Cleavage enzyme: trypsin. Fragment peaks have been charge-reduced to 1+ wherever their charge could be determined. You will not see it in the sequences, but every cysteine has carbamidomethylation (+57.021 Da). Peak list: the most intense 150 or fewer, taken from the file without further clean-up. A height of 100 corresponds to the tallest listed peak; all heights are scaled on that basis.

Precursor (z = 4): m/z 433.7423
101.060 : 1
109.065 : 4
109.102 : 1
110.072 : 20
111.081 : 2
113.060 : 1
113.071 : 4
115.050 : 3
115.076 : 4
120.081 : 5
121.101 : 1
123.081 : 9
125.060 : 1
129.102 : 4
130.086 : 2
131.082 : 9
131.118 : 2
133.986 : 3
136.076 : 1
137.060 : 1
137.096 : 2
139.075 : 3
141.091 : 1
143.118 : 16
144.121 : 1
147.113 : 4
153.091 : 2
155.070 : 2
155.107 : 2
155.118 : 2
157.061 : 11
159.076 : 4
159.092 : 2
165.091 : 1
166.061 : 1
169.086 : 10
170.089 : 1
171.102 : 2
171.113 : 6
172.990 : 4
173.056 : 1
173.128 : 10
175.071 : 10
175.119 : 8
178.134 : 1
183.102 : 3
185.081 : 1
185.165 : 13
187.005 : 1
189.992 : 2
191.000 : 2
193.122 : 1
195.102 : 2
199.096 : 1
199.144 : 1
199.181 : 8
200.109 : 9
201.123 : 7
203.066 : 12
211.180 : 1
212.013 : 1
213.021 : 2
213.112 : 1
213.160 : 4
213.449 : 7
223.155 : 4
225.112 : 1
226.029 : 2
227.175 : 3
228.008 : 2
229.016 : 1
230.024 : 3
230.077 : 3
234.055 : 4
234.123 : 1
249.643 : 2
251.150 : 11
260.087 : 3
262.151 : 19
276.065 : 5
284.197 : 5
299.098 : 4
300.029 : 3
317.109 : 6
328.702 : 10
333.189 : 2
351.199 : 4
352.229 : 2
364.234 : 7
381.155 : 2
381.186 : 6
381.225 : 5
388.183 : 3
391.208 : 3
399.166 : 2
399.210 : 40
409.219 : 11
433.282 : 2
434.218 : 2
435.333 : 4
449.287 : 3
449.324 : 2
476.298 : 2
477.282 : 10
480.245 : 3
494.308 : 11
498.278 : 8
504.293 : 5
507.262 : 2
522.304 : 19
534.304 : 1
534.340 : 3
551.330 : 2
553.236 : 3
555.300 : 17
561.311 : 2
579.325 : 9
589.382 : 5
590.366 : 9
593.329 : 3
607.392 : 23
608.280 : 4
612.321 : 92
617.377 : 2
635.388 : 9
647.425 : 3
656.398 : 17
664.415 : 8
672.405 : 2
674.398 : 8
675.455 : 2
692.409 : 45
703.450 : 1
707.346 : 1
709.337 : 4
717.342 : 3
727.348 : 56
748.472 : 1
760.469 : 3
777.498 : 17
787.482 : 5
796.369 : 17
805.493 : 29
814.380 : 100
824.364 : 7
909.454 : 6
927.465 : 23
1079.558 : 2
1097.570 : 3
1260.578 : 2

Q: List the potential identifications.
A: GTLHLIGLLSDGGVHSR (99%)

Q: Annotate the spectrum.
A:
y8+: 814.38
y6+: 612.32
y7+: 727.35
b7+: 692.41
y3+: 399.21
b8+: 805.49
a6+: 607.39
y9+: 927.47
imm H: 110.07
b5+: 522.30
y2+: 262.15
a8+: 777.50
y8-H2O+: 796.37
y5+: 555.30
int. IG-CO: 143.12
int. SD: 203.07
int. LH: 251.15
b4+: 409.22
b10-H2O++: 494.31
int. SD-CO: 175.07
int. LS-CO: 173.13
a2+: 131.08
b6+: 635.39
y3++: 200.11
a7+: 664.42
y4+: 498.28
int. LI-CO: 199.18
y1+: 175.12
b7-H2O+: 674.40
int. LHL: 364.23
int. LS: 201.12
int. IG: 171.11
y9-H2O+: 909.45
int. SDGG: 317.11
int. GVHS: 381.19
b8-H2O+: 787.48
int. LIG: 284.20
a4+: 381.23
b5-H2O+: 504.29
y7-H2O+: 709.34
int. LH-CO: 223.16
b2+: 159.08
int. DGG: 230.08
b4-H2O+: 391.21
y11+: 1097.57
int. GG: 115.05
int. LI: 227.18
int. SDG: 260.09
b6-H2O+: 617.38
y11-H2O+: 1079.56
y4++: 249.64
int. DG: 173.06
int. IG-CO M+1: 144.12

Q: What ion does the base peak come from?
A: Peak at m/z 814.380, assigned y8+: the last 8 residues (SDGGVHSR), charge 1+.

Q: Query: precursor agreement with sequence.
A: m/z calculated: 433.7430. Resulting error: -1.5 ppm.

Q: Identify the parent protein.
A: 2,3-bisphosphoglycerate-independent phosphoglycerate mutase (P35494, Nicotiana tabacum), residues 126 to 142 (other genes whose proteins hold it: 2).